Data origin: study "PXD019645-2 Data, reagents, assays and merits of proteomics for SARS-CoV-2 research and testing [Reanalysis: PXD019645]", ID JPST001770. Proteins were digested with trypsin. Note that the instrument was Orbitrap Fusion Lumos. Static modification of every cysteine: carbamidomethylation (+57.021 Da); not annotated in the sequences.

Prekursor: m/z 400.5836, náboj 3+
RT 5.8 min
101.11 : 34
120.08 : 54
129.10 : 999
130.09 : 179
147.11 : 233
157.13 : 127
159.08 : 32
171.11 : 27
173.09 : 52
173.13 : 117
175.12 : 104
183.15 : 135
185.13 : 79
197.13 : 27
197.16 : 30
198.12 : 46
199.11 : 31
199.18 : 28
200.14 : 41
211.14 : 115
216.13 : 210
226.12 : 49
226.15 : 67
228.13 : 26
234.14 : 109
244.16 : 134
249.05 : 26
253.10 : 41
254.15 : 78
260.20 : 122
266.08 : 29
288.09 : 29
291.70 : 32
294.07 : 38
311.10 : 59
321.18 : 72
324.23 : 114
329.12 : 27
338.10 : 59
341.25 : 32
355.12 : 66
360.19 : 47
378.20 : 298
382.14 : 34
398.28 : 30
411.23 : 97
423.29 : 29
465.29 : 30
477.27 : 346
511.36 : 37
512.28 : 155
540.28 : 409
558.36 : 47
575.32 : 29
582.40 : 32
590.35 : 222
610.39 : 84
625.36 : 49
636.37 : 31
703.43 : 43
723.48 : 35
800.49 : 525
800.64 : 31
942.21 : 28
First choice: IASKPIIVGSSK (0.99)
Modified residues: none
Chemical formula: C54H98N14O16
Theoretical neutral mass: 1198.7285 Da
Precursor mass error: +0.4 ppm
Share of listed intensity explained: 67%
Backbone bonds with an ion: 9 of 11
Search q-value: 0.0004
Measured neutral mass: 1198.729 Da
Labelled peaks: imm K 101.11; y1-H2O 129.10; y1-NH3 130.09; y1 147.11; a2 157.13; int AS 159.08; int PI-CO 183.15; b2 185.13; int PI 211.14; y2-H2O 216.13; int KP 226.15; y2 234.14; a3 244.16; b3-H2O 254.15; y3 321.18; int PII 324.23; y4-H2O 360.19; y4 378.20; int PIIV 423.29; y5 477.27; a6 582.40; y6 590.35; b6 610.39; y7 703.43; b7 723.48; y8 800.49